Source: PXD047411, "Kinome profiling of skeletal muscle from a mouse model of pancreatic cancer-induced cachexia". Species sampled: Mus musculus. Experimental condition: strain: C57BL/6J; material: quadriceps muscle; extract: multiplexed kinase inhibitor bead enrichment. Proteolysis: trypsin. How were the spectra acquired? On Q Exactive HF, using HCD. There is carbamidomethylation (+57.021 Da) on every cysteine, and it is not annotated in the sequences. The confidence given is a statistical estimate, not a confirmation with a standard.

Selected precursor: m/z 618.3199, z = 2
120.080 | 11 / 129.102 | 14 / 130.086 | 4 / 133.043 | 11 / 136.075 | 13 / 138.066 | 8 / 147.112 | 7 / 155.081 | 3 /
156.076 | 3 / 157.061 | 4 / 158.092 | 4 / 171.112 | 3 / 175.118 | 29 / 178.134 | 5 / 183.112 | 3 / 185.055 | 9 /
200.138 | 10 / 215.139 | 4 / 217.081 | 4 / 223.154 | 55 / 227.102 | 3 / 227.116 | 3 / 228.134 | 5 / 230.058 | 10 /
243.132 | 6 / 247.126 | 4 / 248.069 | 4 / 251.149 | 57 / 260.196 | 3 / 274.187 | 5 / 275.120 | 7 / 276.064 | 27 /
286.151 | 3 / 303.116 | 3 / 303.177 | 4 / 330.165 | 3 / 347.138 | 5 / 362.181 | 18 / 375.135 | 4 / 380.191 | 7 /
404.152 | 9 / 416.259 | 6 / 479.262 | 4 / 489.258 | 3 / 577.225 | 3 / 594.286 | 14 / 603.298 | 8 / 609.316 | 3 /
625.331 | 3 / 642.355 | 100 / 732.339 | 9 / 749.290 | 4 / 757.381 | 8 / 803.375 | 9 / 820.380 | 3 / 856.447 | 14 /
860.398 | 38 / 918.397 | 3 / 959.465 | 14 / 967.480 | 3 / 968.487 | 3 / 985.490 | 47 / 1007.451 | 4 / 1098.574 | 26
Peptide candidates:
  HVEIDPEIQR: confident
Modified residues: none
Chemical formula: C53H86N16O18
Precursor mass error: -4.3 ppm
Cleavages seen: 6 of 9
Peak identities: 175.118 (y1); 303.177 (y2); 416.259 (y3); 642.355 (y5); 757.381 (y6); 1098.574 (y9); 479.262 (b4); 594.286 (b5); 820.380 (b7); 158.092 (y1-NH3); 286.151 (y2-NH3); 625.331 (y5-NH3); 609.316 (p-H2O²⁺)